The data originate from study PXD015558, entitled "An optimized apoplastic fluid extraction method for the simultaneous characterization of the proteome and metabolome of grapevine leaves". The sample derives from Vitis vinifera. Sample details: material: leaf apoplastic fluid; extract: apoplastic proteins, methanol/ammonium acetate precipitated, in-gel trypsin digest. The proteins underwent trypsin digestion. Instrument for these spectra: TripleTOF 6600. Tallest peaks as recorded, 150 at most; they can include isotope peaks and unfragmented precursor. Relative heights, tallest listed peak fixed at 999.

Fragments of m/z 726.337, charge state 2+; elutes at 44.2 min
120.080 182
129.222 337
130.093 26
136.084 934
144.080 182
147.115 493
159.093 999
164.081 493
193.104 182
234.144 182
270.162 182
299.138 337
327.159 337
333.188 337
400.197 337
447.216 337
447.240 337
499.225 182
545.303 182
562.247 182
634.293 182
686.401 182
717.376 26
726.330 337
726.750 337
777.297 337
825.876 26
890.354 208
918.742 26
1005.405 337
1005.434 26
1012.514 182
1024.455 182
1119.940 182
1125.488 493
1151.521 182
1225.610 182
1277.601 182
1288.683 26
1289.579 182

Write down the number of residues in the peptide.
11 residues.

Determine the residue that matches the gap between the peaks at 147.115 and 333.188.
The spacing comes out at 186.073. That corresponds to tryptophan (W), residue mass 186.079.

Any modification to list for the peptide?
Yes (an acetaldehyde adduct on the N-terminus).

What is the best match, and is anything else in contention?
1. [Delta:H(2)C(2)]-HYTAYDLDNWK, probability 85%
2. anything else, probability 15%

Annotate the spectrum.
* 147.115 = y1
* 333.188 = y2
* 447.240 = y3
* 562.247 = y4
* 1024.455 = y8
* 1125.488 = y9
* 164.081 = b1
* 499.225 = b4
* 777.297 = b6
* 1005.434 = b8
* 136.084 = a1
* 299.138 = a2
* 400.197 = a3
* 726.330 = p^2+
* 159.093 = Imm-W

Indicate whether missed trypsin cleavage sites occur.
None.

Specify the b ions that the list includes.
b1, b4, b6 and b8.

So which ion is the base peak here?
What appears at m/z 159.093 is Imm-W, namely the immonium ion of tryptophan.